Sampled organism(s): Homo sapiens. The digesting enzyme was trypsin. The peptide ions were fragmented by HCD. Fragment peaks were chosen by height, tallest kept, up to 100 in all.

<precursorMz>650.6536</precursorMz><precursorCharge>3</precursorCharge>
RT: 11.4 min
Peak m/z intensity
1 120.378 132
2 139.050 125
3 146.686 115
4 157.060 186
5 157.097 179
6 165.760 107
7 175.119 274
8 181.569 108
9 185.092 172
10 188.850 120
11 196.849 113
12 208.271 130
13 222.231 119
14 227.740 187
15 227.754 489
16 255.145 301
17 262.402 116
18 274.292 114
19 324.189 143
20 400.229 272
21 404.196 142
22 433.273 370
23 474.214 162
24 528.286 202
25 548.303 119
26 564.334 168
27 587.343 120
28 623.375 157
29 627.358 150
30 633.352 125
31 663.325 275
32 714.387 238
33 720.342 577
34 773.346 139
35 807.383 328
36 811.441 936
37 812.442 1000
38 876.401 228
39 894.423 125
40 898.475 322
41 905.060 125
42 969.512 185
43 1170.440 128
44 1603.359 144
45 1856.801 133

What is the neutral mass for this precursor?
With 1.00728 as the proton mass, (m/z − 1.00728) × 3 = 1948.939 Da.

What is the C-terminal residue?
It is arginine (R).

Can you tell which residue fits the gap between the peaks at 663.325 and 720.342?
The match is glycine (G): gap 57.017, residue mass 57.021.

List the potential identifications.
[TMTpro]-QDDGSSSASPSVQGAPR - 99%

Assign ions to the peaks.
{"y8": 811.441, "b4": 720.342, "b1": 433.273, "b5": 807.383, "y9": 898.475, "y2-NH3": 255.145, "b3": 663.325, "y1": 175.119, "y4": 400.229, "y7": 714.387, "b6-H2O": 876.401, "y5": 528.286, "y10": 969.512, "internal SP-CO": 157.097, "internal SP": 185.092, "y6": 627.358, "b6": 894.423, "b2": 548.303}

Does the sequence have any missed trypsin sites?
Count: 0.

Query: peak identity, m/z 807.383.
Assignment for m/z 807.383: b5, i.e. the first 5 residues (QDDGS), charge 1+.

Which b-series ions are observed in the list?
b1, b2, b3, b4, b5 and b6.

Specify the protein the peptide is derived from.
WAS protein family homolog 6 (WASH6P, Q9NQA3), residues 319 to 335.